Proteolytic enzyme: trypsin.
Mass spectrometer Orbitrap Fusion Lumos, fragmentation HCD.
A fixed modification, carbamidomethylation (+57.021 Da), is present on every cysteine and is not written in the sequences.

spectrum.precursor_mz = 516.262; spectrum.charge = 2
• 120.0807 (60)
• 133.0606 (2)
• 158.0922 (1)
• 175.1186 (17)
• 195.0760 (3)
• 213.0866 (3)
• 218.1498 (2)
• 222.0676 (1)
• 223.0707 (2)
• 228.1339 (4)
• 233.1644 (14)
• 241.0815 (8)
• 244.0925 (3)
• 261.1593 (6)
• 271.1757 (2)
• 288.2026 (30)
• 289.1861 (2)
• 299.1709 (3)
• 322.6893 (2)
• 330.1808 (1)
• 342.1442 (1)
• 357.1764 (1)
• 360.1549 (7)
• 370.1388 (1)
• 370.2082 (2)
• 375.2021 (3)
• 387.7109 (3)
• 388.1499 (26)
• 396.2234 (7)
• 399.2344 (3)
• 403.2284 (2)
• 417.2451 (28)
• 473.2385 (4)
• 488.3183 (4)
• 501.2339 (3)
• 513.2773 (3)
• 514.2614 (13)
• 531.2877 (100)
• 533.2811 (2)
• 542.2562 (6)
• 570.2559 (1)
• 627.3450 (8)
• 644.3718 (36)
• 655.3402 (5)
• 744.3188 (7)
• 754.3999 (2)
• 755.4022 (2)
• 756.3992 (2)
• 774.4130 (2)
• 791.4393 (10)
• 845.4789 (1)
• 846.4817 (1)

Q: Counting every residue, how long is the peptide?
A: Peptide length = 8 residues.

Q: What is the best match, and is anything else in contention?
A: [Gln->pyro-Glu]-QEFLNEIR - almost certain

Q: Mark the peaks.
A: Imm-F = 120.0807, y1-NH3 = 158.0922, y1 = 175.1186, a2 = 213.0866, b2-H2O = 223.0707, LN internal = 228.1339, FL-CO internal = 233.1644, b2 = 241.0815, NE internal = 244.0925, FL internal = 261.1593, y2-NH3 = 271.1757, y2 = 288.2026, y5 2+ = 322.6893, LNE internal = 357.1764, a3 = 360.1549, b3-H2O = 370.1388, FLN internal = 375.2021, y6-NH3 2+ = 387.7109, b3 = 388.1499, y6 2+ = 396.2234, y3-H2O = 399.2344, y3 = 417.2451, a4 = 473.2385, b4 = 501.2339, y4-H2O = 513.2773, y4-NH3 = 514.2614, y4 = 531.2877, y5-NH3 = 627.3450, y5 = 644.3718, b6 = 744.3188, y6-NH3 = 774.4130, y6 = 791.4393

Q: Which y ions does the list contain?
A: y1, y2, y3, y4, y5 and y6.

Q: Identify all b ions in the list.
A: b2, b3, b4 and b6.

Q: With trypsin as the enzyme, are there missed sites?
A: It has none.